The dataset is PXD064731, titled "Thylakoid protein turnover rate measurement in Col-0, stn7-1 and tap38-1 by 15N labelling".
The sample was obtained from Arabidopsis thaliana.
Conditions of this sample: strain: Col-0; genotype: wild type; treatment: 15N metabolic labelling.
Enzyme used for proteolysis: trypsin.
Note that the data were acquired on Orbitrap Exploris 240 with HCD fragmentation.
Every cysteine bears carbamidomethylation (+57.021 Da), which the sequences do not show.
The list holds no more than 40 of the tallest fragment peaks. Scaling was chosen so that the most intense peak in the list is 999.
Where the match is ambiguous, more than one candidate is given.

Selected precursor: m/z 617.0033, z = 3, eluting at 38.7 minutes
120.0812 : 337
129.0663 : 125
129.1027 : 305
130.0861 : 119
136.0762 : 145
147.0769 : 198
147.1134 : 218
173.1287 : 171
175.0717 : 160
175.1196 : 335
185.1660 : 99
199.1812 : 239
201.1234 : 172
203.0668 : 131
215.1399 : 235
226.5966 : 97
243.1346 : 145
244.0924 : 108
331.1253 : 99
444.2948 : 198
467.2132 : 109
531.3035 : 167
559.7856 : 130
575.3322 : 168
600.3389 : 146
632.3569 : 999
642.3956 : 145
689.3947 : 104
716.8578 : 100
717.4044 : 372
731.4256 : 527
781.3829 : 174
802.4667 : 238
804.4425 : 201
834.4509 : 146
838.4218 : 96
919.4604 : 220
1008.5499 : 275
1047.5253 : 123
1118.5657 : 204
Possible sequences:
- RFVQSVSDQAVGMGVIR (prob. 99%)
Calculated monoisotopic mass: 1847.9676 Da; Error: +11.1 ppm; Explained intensity: 60%; Stretches of unproven order: R1-Q4, S5-V6, G14-V15
Assignments: Imm-F (120.0812), int(SD-CO) (175.0717), y1 (175.1196), int(SD) (203.0668), int(DQ) (244.0924), int(SDQ) (331.1253), y4 (444.2948), b4 (531.3035), b10^2 (559.7856), y5 (575.3322), y6 (632.3569), b6 (717.4044), y7 (731.4256), b15^2 (781.3829), y8 (802.4667), b7 (804.4425), y16-NH3^2 (838.4218), b8 (919.4604), b9 (1047.5253), b10 (1118.5657)